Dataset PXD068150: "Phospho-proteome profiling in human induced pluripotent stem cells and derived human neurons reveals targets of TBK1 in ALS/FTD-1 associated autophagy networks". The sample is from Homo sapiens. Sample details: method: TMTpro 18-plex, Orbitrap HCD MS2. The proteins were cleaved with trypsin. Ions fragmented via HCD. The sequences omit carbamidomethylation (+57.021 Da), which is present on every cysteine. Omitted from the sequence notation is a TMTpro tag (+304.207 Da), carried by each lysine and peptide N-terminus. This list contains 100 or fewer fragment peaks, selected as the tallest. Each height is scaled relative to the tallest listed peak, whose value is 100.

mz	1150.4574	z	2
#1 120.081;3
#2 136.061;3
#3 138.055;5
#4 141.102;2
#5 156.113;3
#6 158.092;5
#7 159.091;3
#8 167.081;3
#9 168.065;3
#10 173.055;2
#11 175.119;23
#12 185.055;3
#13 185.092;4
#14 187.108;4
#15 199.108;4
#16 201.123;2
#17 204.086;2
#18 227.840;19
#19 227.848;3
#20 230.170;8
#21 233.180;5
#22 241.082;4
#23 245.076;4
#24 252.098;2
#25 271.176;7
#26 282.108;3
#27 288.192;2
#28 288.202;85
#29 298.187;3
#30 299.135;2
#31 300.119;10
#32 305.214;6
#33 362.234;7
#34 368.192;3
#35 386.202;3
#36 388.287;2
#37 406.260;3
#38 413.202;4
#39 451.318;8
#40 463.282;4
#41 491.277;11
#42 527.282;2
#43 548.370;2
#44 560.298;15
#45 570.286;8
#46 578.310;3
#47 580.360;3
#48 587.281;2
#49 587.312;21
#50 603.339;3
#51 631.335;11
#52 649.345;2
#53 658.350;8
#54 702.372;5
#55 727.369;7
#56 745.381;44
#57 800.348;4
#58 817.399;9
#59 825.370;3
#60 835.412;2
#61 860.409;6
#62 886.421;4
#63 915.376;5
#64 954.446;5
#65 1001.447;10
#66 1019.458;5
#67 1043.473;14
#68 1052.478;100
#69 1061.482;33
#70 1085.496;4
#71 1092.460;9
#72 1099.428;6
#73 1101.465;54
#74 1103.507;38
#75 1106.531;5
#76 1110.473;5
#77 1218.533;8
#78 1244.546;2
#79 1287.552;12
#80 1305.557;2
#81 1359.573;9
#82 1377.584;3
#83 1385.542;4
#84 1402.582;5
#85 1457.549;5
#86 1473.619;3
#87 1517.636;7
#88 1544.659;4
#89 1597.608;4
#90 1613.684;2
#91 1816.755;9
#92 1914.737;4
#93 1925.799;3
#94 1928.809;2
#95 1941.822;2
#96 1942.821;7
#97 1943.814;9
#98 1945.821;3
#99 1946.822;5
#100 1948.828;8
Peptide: GES[+79.9663]AADS[+79.9663]DGWDSAPSDLR (0.99)
Mods: phosphorylation on S3 and phosphorylation on S7
Molecular formula: C82[13C]7H137N23[15N]2O42P2
Precursor error: -0.1 ppm
Intensity explained: 54%
Bonds covered: 12 of 17
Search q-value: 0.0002
From protein: PHD finger protein 23 (PHF23, Q9BUL5)
Location: 68-85
Taxon: Homo sapiens
Precursor neutral mass: 2298.900 Da
Order taken from the database: S3-A5, G9-W10, P14-D16
Peaks accounted for: 175.119 y1 | 288.202 y2 | 587.312 y5 | 658.350 y6 | 745.381 y7 | 860.409 y8 | 1103.507 y10 | 1218.533 y11 | 1385.542 y12 | 362.234 b1 | 491.277 b2 | 800.348 b5 | 915.376 b6 | 158.092 y1-NH3 | 271.176 y2-NH3 | 386.202 y3-NH3 | 570.286 y5-NH3 | 727.369 y7-H2O | 1085.496 y10-H2O | 1287.552 y12-H3PO4 | 1402.582 y13-H3PO4 | 1473.619 y14-H3PO4 | 1544.659 y15-H3PO4 | 560.298 b3-H3PO4 | 631.335 b4-H3PO4 | 702.372 b5-H3PO4 | 817.399 b6-H3PO4 | 1099.428 b8-H3PO4 | 1457.549 b11-H3PO4 | 1914.737 b16-H3PO4 | 463.282 a2 | 1101.465 prec-H3PO4 2+ | 167.081 int PS-H2O | 173.055 int DG | 185.092 int PS | 282.108 int PSD-H2O | 300.119 int PSD | 413.202 int PSDL | 159.091 Imm-W | 305.214 intact tag